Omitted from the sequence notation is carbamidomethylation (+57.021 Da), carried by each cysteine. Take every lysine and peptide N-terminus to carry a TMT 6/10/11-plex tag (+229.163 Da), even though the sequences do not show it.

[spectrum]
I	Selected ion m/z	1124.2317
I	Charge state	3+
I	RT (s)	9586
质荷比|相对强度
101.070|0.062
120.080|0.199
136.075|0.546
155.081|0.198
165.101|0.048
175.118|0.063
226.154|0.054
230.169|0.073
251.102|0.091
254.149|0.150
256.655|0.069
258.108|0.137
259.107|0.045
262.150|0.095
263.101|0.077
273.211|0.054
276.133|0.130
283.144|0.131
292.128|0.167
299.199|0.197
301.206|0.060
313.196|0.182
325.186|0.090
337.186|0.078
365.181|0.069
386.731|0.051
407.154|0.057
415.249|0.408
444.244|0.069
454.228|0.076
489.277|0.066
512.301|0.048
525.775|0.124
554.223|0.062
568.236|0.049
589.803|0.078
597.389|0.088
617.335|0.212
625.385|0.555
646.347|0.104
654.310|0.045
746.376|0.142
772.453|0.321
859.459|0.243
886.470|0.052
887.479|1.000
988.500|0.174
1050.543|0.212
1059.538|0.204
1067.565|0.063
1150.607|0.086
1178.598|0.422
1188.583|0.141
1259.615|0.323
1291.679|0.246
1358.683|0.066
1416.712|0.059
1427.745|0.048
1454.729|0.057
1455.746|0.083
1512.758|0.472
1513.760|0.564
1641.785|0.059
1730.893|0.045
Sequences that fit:
  ANPIFDYQLYFQEPGVAEAELEQNLSR: 0.99
Modifications: only the fixed ones | Monoisotopic mass: 3369.6720 Da | Explained intensity: 82% | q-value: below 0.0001 | Protein: AB hydrolase-1 domain-containing protein (EPHX2, A0ABI7ZL20) | Position in protein: 376-402 | Observed mass: 3369.673 Da | Order not fixed by the main ion series: Y10-E13, P14-G15, N24-L25
Annotation: 175.118 -> y1 | 262.150 -> y2 | 489.277 -> y4 | 617.335 -> y5 | 746.376 -> y6 | 859.459 -> y7 | 988.500 -> y8 | 1059.538 -> y9 | 1188.583 -> y10 | 1259.615 -> y11 | 1358.683 -> y12 | 1512.758 -> y14 | 301.206 -> b1 | 415.249 -> b2 | 512.301 -> b3 | 625.385 -> b4 | 772.453 -> b5 | 887.479 -> b6 | 1050.543 -> b7 | 1178.598 -> b8 | 1291.679 -> b9 | 365.181 -> y6-NH3 2+ | 273.211 -> a1 | 597.389 -> a4 | 1150.607 -> a8 | 155.081 -> int(PG) | 254.149 -> int(PGV) | 258.108 -> int(QE) | 263.101 -> int(FD) | 276.133 -> int(FQ) | 292.128 -> int(YQ) | 325.186 -> int(NPI) | 407.154 -> int(DYQ) | 454.228 -> int(PGVAE) | 554.223 -> int(FDYQ) | 568.236 -> int(YFQE) | 101.070 -> immonium Q | 120.080 -> immonium F | 136.075 -> immonium Y | 230.169 -> intact tag | 1513.760 -> y14 iso1

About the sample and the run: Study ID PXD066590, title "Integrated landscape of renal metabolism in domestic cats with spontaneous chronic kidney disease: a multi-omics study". The sample under study is from Felis catus. Conditions of this sample: material: kidney cortex. Digestion enzyme: trypsin. MS used: Orbitrap Fusion Lumos.